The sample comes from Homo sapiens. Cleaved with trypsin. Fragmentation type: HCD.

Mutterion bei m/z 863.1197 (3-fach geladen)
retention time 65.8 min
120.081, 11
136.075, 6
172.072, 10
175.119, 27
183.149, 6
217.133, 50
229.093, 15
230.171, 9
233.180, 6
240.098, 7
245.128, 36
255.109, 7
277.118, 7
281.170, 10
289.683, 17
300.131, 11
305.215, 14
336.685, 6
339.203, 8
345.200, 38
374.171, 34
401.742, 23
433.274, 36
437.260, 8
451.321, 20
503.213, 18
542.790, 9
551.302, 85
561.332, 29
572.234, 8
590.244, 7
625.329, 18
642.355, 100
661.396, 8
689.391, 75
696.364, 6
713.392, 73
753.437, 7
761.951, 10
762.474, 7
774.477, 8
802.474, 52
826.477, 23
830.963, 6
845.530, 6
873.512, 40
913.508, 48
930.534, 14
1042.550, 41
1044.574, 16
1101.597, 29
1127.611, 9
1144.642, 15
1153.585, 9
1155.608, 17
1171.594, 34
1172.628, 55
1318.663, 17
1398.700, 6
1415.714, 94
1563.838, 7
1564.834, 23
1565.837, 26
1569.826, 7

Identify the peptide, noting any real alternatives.
[TMTpro]-QQQLAGNGAPFEESLAPLQER
Estimated confidence: very high, 99%

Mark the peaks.
y1 +R 175.119
y5 642.355
y6 +A 713.392
y7 +L 826.477
y8 +S 913.508
y9 +E 1042.550
y10 +E 1171.594
y11 +F 1318.663
y12 +P 1415.714
b1 +[TMTpro]-Q 433.274
b2 +Q 561.332
b3 +Q 689.391
b4 +L 802.474
b5 +A 873.512
b6 +G 930.534
b7 +N 1044.574
b8 +G 1101.597
b9 +A 1172.628
y5-NH3 625.329
y6-NH3 696.364
y10-H2O 1153.585
y12-NH3 1398.700
b9-NH3 1155.608
a3 661.396
a4 774.477
a9 1144.642
int. GN 172.072
int. PF-CO 217.133
int. GNG 229.093
int. PF 245.128
int. FE 277.118
int. AGNG 300.131
int. PLQ 339.203
int. PFE 374.171
int. PFEE 503.213
int. PFEES 590.244
imm F 120.081
tag ion 305.215

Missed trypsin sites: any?
None were missed.